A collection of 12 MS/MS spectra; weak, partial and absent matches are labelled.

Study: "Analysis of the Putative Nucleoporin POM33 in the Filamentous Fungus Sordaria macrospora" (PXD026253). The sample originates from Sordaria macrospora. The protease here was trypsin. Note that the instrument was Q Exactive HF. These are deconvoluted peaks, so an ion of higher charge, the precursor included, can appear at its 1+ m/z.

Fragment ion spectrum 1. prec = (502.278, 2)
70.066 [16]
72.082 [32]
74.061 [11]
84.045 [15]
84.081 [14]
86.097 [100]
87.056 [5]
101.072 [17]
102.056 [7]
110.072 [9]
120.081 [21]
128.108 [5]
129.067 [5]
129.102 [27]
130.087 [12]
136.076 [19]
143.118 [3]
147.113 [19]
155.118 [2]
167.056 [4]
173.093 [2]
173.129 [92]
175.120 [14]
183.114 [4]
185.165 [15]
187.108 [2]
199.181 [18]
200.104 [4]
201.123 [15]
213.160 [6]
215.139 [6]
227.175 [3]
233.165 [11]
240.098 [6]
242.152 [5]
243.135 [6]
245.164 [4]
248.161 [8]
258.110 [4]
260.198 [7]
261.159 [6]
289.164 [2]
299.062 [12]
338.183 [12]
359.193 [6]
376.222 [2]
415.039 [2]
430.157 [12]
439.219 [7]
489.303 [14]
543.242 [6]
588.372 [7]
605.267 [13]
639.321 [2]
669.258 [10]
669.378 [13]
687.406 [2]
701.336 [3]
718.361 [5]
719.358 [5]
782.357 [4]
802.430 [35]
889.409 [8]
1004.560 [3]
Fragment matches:
  147.113 y1
  260.198 y2
  687.406 y6
  802.430 y7
  201.123 b2
  129.102 y1-18
  130.087 y1-17
  183.114 b2-18
  74.061 a1
  173.129 a2
  199.181 int II-28
  227.175 int II
  240.098 int EQ-18
  258.110 int EQ
  430.157 int DEQG
  72.082 V immonium
  84.045 E-18 immonium
  84.081 K-17 immonium
  86.097 L/I immonium
  101.072 Q immonium
  102.056 E immonium
Match: TVDEQGIIK via the M+1 peak - 0.95
Modifications: none
Bonds covered: 4 of 8
From protein: Isovaleryl-CoA dehydrogenase (SMACR_05027, A0A8S9A244)
Protein positions: 390-398

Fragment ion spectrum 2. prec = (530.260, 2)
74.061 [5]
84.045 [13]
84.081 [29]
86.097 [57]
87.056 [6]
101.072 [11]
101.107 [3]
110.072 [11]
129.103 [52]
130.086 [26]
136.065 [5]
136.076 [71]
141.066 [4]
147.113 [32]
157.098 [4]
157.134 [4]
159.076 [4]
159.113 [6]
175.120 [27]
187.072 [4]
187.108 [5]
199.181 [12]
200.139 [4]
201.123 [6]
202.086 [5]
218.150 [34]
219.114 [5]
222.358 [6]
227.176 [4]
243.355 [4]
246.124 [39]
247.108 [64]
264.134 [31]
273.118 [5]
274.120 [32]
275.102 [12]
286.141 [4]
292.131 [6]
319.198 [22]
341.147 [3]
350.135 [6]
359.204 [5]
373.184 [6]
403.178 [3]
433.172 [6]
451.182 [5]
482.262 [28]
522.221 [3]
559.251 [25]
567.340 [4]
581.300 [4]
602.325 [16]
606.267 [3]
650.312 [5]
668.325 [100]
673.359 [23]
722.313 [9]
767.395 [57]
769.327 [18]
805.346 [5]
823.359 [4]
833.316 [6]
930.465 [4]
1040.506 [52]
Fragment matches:
  147.113 y1
  218.150 y2
  319.198 y3
  482.262 y4
  668.325 y6
  767.395 y7
  930.465 y8
  292.131 b2
  129.103 y1-18
  130.086 y1-17
  200.139 y2-18
  201.123 y2-17
  650.312 y6-18
  274.120 b2-18
  275.102 b2-17
  373.184 b3-18
  559.251 b5-18
  722.313 b6-18
  823.359 b7-18
  101.072 a1
  264.134 a2
  157.098 int VG
  159.076 int GE-28
  187.072 int GE
  286.141 int VGE
  350.135 int GEY
  451.182 int GEYT
  74.061 T immonium
  84.045 E-18 immonium
  84.081 K-17 immonium
  101.107 K immonium
  136.076 Y immonium
Match: QYVGEYTAK via the M+1 peak - 0.90
Modifications: none
Bonds covered: 7 of 8
From protein: Reticulon-like protein (SMACR_00989, A0A8S8ZN34)
Protein positions: 279-287

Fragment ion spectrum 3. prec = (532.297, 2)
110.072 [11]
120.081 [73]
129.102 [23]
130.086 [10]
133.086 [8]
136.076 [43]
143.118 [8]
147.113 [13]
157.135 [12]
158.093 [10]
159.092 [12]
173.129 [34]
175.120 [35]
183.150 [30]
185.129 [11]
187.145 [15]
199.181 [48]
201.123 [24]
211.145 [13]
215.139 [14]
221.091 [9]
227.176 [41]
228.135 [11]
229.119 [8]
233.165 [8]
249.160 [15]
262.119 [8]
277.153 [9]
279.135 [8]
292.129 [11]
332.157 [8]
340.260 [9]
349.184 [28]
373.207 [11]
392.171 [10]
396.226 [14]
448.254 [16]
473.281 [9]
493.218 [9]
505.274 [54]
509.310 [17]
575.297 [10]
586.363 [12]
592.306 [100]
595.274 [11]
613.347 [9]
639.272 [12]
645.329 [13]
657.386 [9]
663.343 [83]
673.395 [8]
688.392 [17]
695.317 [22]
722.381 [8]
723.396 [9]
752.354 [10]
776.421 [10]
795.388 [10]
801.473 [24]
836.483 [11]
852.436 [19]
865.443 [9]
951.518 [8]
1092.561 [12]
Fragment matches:
  175.120 y1
  349.184 y3
  448.254 y4
  505.274 y5
  592.306 y6
  663.343 y7
  776.421 y8
  158.093 y1-17
  332.157 y3-17
  645.329 y7-18
Match: ASKLASGVSSR via the M+1 peak - 0.90
Modifications: none
Bonds covered: 7 of 10

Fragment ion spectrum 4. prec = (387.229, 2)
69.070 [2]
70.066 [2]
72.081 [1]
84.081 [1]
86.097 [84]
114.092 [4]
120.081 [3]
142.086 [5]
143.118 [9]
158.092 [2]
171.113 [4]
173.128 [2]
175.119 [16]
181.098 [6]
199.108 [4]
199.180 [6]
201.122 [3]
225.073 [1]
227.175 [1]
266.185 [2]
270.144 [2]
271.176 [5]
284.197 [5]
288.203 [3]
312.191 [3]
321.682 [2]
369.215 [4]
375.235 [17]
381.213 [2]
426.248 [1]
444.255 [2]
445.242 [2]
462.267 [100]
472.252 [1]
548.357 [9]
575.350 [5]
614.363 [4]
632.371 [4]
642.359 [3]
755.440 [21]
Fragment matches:
  175.119 y1
  288.203 y2
  375.235 y3
  462.267 y4
  575.350 y5
  632.371 y6
  142.086 b1
  199.108 b2
  312.191 b3
  158.092 y1-17
  271.176 y2-17
  444.255 y4-18
  445.242 y4-17
  614.363 y6-18
  181.098 b2-18
  381.213 b4-18
  114.092 a1
  171.113 a2
  284.197 a3
  173.128 int LS-28
  201.122 int LS
  86.097 L/I immonium
Match: (+27.99)-LGLSSLR - 0.90
Modifications: formylation on the N-terminus
Bonds covered: 6 of 6
From protein: ADP-ribosylation factor (SMACR_01609, A0A8S9A3R3)
Protein positions: 146-152

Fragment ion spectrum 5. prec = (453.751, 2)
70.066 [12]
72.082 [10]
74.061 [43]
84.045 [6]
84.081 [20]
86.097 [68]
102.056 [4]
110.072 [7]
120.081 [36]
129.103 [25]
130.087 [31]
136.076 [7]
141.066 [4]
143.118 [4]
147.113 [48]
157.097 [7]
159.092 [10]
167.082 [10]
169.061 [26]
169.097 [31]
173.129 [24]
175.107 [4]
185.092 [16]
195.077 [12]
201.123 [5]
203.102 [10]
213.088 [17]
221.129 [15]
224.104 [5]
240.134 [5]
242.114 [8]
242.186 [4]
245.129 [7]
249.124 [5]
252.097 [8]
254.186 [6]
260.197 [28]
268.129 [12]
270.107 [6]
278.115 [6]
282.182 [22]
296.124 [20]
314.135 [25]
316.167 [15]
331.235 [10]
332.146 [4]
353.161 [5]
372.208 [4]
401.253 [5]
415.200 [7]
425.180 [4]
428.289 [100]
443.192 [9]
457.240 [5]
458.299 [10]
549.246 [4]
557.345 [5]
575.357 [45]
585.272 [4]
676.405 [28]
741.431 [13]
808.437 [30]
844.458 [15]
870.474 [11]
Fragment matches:
  147.113 y1
  260.197 y2
  331.235 y3
  428.289 y4
  575.357 y5
  676.405 y6
  332.146 b3
  129.103 y1-18
  130.087 y1-17
  242.186 y2-18
  213.088 b2-18
  314.135 b3-18
  102.056 a1
  203.102 a2
  169.097 int PA
  221.129 int TF-28
  245.129 int FP
  249.124 int TF
  282.182 int PAI
  316.167 int FPA
  70.066 P immonium
  74.061 T immonium
  84.081 K-17 immonium
  86.097 L/I immonium
  120.081 F immonium
Match: (+27.99)-TTTFPAIK - 0.85
Modifications: formylation on the N-terminus
Bonds covered: 6 of 7
From protein: sphingolipid C(9)-methyltransferase (SMACR_02133, A0A8S8ZW78)
Protein positions: 38-45

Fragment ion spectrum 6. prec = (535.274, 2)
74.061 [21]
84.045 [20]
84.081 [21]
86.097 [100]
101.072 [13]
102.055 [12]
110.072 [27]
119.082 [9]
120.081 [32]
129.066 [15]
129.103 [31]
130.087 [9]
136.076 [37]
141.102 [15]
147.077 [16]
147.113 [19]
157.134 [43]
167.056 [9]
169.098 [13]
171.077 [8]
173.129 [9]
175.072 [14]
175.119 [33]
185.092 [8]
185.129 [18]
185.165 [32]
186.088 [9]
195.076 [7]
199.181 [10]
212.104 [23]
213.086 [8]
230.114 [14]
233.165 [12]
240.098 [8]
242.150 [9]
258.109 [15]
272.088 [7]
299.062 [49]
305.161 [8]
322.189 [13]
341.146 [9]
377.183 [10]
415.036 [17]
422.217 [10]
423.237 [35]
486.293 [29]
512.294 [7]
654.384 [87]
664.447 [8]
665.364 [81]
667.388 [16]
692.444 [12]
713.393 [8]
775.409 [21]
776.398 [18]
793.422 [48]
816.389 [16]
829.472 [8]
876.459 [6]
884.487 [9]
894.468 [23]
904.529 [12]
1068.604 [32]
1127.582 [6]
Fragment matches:
  175.119 y1
  322.189 y2
  423.237 y3
  665.364 y5
  793.422 y6
  894.468 y7
  175.072 b2
  305.161 y2-17
  775.409 y6-18
  776.398 y6-17
  876.459 y7-18
  258.109 b3-18
  147.077 a2
  74.061 T immonium
  84.045 E-18 immonium
  86.097 L/I immonium
  101.072 Q immonium
  102.055 E immonium
  120.081 F immonium
Match: SSTQEITFR via the M+1 peak - 0.99
Modifications: none
Bonds covered: 6 of 8
From protein: Spermine/spermidine synthase family protein (SMACR_03851, A0A8S8ZEQ9)
Protein positions: 525-533

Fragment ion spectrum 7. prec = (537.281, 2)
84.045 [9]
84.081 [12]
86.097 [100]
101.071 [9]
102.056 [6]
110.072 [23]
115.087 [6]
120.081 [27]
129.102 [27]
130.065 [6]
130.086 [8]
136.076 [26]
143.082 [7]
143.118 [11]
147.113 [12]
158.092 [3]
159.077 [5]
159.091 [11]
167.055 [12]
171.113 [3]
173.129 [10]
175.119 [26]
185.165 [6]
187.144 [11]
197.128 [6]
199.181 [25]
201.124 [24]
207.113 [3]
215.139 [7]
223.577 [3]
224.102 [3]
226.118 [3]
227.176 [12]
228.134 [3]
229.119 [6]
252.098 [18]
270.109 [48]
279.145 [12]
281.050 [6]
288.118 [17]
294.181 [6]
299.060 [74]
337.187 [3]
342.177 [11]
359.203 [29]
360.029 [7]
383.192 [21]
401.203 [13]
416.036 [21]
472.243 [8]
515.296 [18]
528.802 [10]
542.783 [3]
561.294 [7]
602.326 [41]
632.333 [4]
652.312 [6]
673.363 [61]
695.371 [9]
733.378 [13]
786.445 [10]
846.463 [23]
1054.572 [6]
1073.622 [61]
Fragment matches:
  175.119 y1
  359.203 y3
  515.296 y5
  602.326 y6
  673.363 y7
  337.187 y7^2+
  786.445 y8
  159.077 b2
  288.118 b3
  401.203 b4
  472.243 b5
  158.092 y1-17
  342.177 y3-17
  270.109 b3-18
  383.192 b4-18
  86.097 L/I immonium
Match: AST(+27.99)LASGVPSR - 0.50 / (+27.99)-ASTLASGVPSR - 0.35 / AS(+27.99)TLASGVPSR - 0.05
These differ only in where the modification sits.

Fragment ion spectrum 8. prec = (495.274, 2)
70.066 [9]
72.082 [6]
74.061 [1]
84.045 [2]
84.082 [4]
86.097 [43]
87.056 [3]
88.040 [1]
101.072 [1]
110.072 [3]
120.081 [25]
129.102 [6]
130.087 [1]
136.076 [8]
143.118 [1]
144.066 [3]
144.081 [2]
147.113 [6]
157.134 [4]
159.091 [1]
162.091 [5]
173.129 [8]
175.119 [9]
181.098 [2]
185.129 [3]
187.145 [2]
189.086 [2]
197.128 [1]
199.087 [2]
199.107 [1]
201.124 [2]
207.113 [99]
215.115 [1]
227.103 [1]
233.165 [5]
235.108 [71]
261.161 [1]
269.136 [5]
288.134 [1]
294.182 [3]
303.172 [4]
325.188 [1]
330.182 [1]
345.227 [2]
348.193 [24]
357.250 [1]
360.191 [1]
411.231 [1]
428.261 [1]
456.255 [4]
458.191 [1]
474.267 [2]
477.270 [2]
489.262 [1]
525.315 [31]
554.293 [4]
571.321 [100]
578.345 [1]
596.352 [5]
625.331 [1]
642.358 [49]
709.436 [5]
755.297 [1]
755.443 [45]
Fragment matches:
  175.119 y1
  345.227 y3
  474.267 y4
  571.321 y5
  642.358 y6
  755.443 y7
  235.108 b2
  348.193 b3
  215.115 y2-17
  456.255 y4-18
  554.293 y5-17
  625.331 y6-17
  330.182 b3-18
  207.113 a2
  157.134 int LA-28
  185.129 int LA
  199.107 int PT(+27.99)-28
  227.103 int PT(+27.99)
  233.165 int FL-28
  261.161 int FL
  70.066 P immonium
  86.097 L/I immonium
  120.081 F immonium
Match: SFLAPT(+27.99)LGR - 0.90
Modifications: formylation on T6
Bonds covered: 6 of 8
From protein: Protein YOP1 (SMACR_06633, A0A8S8ZLR5)
Protein positions: 139-147

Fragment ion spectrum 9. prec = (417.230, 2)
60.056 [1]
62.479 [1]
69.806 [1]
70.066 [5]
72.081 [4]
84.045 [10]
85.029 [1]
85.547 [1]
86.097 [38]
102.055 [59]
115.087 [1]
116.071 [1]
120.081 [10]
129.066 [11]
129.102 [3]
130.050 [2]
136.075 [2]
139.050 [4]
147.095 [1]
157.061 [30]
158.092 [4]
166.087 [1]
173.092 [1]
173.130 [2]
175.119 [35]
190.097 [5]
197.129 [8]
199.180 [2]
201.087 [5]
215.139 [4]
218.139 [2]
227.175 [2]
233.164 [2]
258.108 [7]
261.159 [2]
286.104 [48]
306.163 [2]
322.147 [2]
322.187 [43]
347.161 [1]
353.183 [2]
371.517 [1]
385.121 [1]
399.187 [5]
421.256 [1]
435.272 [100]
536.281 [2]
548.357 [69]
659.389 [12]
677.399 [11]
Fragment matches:
  175.119 y1
  322.187 y2
  435.272 y3
  548.357 y4
  677.399 y5
  157.061 b2
  286.104 b3
  399.187 b4
  158.092 y1-17
  659.389 y5-18
  139.050 b2-18
  129.066 a2
  258.108 a3
  173.092 int AE-28
  199.180 int II-28
  201.087 int AE
  227.175 int II
  233.164 int IF-28
  261.159 int IF
  84.045 E-18 immonium
  86.097 L/I immonium
  102.055 E immonium
  120.081 F immonium
Match: (+27.99)-GAEIIFR - 0.90
Modifications: formylation on the N-terminus
Bonds covered: 5 of 6
From protein: Protein YOP1 (SMACR_06633, A0A8S8ZLR5)
Protein positions: 132-138

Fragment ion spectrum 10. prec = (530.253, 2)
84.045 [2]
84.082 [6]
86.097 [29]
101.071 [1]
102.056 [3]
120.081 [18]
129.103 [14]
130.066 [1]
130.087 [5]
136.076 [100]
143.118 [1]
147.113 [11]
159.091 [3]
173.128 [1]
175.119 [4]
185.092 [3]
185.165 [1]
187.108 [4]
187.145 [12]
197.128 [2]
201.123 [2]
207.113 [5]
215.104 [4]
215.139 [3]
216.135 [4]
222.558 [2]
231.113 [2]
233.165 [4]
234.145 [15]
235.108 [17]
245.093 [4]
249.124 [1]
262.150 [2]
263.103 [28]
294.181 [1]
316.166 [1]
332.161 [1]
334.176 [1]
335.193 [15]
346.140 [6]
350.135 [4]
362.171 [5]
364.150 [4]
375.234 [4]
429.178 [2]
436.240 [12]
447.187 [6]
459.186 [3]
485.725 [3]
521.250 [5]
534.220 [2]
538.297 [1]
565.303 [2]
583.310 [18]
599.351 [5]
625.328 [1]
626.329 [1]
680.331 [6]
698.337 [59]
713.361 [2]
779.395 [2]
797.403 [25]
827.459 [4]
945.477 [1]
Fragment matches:
  147.113 y1
  234.145 y2
  335.193 y3
  436.240 y4
  583.310 y5
  698.337 y6
  797.403 y7
  263.103 b2
  362.171 b3
  129.103 y1-18
  130.087 y1-17
  216.135 y2-18
  565.303 y5-18
  680.331 y6-18
  779.395 y7-18
  245.093 b2-18
  459.186 b4-18
  235.108 a2
  334.176 a3
  521.250 p-18^2+
  187.108 int VD-28
  215.104 int VD
  231.113 int FT-18
  249.124 int FT
  346.140 int DFT-18
  364.150 int DFT
  84.082 K-17 immonium
  120.081 F immonium
  136.076 Y immonium
Match: (+27.99)-AYVDFTTSK - 0.80

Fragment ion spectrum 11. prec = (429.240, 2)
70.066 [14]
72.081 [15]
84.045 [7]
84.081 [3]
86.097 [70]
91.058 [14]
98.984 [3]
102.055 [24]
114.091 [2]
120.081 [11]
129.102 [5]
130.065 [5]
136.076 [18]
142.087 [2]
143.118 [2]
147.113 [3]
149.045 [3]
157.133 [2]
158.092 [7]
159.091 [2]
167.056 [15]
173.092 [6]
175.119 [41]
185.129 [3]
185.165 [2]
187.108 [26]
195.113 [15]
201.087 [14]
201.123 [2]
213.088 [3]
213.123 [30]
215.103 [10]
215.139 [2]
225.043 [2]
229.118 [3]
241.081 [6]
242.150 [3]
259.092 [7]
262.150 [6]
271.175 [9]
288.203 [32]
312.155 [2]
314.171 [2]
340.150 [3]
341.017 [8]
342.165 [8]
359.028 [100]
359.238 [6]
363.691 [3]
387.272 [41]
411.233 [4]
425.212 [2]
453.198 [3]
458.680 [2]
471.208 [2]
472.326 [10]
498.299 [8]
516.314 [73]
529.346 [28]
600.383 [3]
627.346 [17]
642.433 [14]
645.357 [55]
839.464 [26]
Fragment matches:
  175.119 y1
  288.203 y2
  387.272 y3
  516.314 y4
  645.357 y5
  142.087 b1
  213.123 b2
  342.165 b3
  471.208 b4
  158.092 y1-17
  271.175 y2-17
  498.299 y4-18
  627.346 y5-18
  195.113 b2-18
  453.198 b4-18
  114.091 a1
  185.129 a2
  314.171 a3
  173.092 int AE-28
  201.087 int AE
  201.123 int EV-28
  229.118 int EV
  241.081 int EE-18
  259.092 int EE
  72.081 V immonium
  84.045 E-18 immonium
  86.097 L/I immonium
  102.055 E immonium
Match: (+27.99)-LAEEVLR - 0.90
Modifications: formylation on the N-terminus
Bonds covered: 6 of 6

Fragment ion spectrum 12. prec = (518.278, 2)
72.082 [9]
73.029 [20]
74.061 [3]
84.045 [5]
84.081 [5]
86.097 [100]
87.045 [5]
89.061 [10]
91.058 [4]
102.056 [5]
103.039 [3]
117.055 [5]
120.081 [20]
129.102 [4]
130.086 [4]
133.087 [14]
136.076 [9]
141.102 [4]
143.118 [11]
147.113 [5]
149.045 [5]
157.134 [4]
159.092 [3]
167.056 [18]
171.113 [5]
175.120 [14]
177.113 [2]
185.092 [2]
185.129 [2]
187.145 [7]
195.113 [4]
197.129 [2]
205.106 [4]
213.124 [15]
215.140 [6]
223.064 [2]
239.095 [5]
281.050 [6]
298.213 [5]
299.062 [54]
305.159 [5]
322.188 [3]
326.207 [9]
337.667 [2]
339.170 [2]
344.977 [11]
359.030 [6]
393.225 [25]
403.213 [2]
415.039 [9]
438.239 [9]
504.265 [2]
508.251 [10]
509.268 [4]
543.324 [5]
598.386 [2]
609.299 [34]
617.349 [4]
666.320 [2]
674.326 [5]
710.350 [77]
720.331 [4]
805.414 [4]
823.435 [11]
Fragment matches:
  175.120 y1
  322.188 y2
  393.225 y3
  508.251 y4
  609.299 y5
  305.159 y5^2+
  710.350 y6
  823.435 y7
  213.124 b2
  326.207 b3
  805.414 y7-18
  403.213 y7-18^2+
  195.113 b2-18
  185.129 a2
  298.213 a3
  509.268 p-18^2+
  187.145 int LT-28
  197.129 int LT-18
  215.140 int LT
  74.061 T immonium
  86.097 L/I immonium
  120.081 F immonium
Match: (+27.99)-IALTTDAFR - 0.85
Modifications: formylation on the N-terminus
Bonds covered: 7 of 8
From protein: Eburicol 14-alpha-demethylase (SMACR_05737, A0A8S8ZRW9)
Protein positions: 152-160